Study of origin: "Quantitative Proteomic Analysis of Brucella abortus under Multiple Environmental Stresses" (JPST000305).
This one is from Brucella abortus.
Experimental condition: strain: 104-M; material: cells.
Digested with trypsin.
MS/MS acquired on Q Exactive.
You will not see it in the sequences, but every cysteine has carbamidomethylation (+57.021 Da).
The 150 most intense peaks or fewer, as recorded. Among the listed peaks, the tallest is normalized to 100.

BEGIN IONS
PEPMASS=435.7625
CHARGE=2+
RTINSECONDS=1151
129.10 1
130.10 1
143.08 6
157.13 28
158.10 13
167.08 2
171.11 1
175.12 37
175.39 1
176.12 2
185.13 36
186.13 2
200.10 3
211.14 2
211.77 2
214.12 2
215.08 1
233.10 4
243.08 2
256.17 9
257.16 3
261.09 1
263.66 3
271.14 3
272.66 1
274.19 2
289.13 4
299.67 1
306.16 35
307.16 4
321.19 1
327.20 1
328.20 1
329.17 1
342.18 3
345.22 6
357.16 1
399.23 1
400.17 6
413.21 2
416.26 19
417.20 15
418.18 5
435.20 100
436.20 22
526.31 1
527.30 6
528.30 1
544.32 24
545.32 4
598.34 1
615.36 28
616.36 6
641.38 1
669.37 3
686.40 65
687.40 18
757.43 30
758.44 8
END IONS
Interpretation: LAAAQAAVR
Confidence: 99%
Modified residues: none
Precursor error: +2.5 ppm
Explained intensity: 61%
Protein: Pyruvate, phosphate dikinase (ppdK, Q57EM2)
Organism: Brucella abortus
Observed mass: 869.510 Da
Fragment ions:
y1: 175.12
y2: 274.19
y3: 345.22
y4: 416.26
y5: 544.32
y5++: 272.66
y6: 615.36
y7: 686.40
y8: 757.43
b2: 185.13
b3: 256.17
b4: 327.20
y2-NH3: 257.16
y3-NH3: 328.20
y4-NH3: 399.23
y5-NH3: 527.30
y6-NH3++: 299.67
y7-NH3: 669.37
a2: 157.13
AA internal: 143.08
AV internal: 171.11
AQ internal: 200.10
AAA internal: 214.12
AAQ internal: 271.14
AAAQ internal: 342.18
y1 isotope: 176.12
b2 isotope: 186.13
y5-NH3 isotope: 528.30
y5 isotope: 545.32
y6 isotope: 616.36
y7 isotope: 687.40
y8 isotope: 758.44